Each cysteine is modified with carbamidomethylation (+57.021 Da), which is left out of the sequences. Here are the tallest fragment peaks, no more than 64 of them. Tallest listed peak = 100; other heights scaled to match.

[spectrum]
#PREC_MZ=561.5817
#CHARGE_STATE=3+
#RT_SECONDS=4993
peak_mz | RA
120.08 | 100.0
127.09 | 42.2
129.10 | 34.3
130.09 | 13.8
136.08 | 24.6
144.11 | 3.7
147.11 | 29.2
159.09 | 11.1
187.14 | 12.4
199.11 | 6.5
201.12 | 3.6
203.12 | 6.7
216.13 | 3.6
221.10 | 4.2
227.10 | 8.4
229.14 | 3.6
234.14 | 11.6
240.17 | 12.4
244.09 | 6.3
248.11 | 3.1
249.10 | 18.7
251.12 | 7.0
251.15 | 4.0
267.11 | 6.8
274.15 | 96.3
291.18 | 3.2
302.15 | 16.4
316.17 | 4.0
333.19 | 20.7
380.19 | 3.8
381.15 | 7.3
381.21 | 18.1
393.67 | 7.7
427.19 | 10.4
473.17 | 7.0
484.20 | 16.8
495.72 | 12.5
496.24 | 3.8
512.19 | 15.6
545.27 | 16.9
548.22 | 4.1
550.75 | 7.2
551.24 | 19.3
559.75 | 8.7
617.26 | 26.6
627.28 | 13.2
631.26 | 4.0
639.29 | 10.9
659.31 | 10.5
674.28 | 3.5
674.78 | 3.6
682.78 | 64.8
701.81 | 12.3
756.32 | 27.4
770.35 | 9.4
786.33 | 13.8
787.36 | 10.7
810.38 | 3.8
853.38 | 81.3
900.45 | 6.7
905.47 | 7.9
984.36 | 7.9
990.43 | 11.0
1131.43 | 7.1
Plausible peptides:
1. (+43.01)-KFMDQHPEMDFSK | 0.98
Modified residues: carbamylation on the N-terminus
Elemental formula: C73H107N19O23S2
Organism: Homo sapiens
Observed mass: 1681.723 Da
Residues whose order the peaks leave open: K1-F2
Explained peaks:
- immonium F, 120.08
- y7, 853.38
- y11^2, 682.78
- y1-H2O, 129.10
- y1, 147.11
- y6, 756.32
- y10^2, 617.26
- y9-NH3^2, 551.24
- y3, 381.21
- b2-NH3, 302.15
- internal MDQH, 512.19
- y1-NH3, 130.09
- y5, 627.28
- y8^2, 495.72
- y2, 234.14
- y8, 990.43
- y7^2, 427.19
- y9^2, 559.75
- internal PE, 227.10
- internal DQH, 381.15
- y9-H2O^2, 550.75
- internal PEMD, 473.17
- internal PE-CO, 199.11
- internal DQ, 244.09
- b4-NH3, 548.22
- y4, 496.24
- a1, 144.11
- y11-NH3^2+i, 674.78
- y2-H2O, 216.13
- y11-NH3^2, 674.28
- a2, 291.18

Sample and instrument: The specimen is from Homo sapiens. Proteolysis: trypsin. Fragmented using HCD.